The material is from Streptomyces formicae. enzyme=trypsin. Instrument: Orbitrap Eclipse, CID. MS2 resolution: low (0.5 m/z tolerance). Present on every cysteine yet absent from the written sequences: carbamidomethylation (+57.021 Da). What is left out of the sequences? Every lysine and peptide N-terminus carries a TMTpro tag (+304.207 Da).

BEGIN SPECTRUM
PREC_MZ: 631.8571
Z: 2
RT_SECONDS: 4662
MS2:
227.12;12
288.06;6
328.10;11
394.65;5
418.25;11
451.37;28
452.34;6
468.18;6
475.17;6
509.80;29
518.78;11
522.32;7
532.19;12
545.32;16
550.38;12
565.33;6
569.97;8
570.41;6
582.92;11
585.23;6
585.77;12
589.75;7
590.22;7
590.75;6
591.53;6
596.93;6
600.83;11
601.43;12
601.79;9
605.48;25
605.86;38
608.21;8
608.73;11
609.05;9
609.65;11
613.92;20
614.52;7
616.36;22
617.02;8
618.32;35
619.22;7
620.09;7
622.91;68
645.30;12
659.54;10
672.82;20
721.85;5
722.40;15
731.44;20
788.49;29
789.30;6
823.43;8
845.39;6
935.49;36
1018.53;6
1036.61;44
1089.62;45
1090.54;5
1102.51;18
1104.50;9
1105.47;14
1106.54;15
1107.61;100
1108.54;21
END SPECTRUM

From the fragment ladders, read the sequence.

For the precursor at m/z 631.8571 in charge state 2+, the neutral mass is 1261.700 Da.

With water plus a proton (19.018) as the starting point, the y ladder from the C-terminus reads:
y2 227.12: +208.10 = maybe A + H; order not shown
y3 328.10: +100.98 = T
y4 475.17: +147.07 = F
y5 532.19: +57.02 = G
y6 645.30: +113.11 = L/I
y8 845.39: +200.09 = maybe A + E, or L/I + S, or T + V; order not shown
Remainder from the last y ion to MH+: 417.32 = L/I with the terminal +304.21

b ions: N-terminus first, starting mass one proton (1.007):
b1 418.25: +417.24 = L/I with the terminal +304.21
b3 618.32: +200.07 = maybe A + E, or L/I + S, or T + V; order not shown
b4 731.44: +113.12 = L/I
b5 788.49: +57.05 = G
b6 935.49: +147.00 = F
b7 1036.61: +101.12 = T
b8 1107.61: +71.00 = A
From the last b ion up to MH+ less water: 137.09 = H

That gives L{200.07}LGFTAH; these steps do not settle the rest. L is written for L/I.

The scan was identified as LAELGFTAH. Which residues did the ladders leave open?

The gap of 200.07 is AE, calculated 200.080.
Total: 1261.699 Da calculated, 1261.700 Da from the precursor.

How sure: very high, 99%
Peak assignments:
mz,ion
1107.61,b8
622.91,precursor-H2O²⁺
1089.62,b8-H2O
1036.61,b7
935.49,b6
618.32,b3
788.49,b5
1108.54,b8 M+1
731.44,b4
645.30,y6
227.12,y2
532.19,y5
328.10,y3
418.25,b1
590.22,a3
619.22,b3 M+1
845.39,y8
789.30,b5 M+1
475.17,y4
1018.53,b7-H2O
1090.54,b8-H2O M+1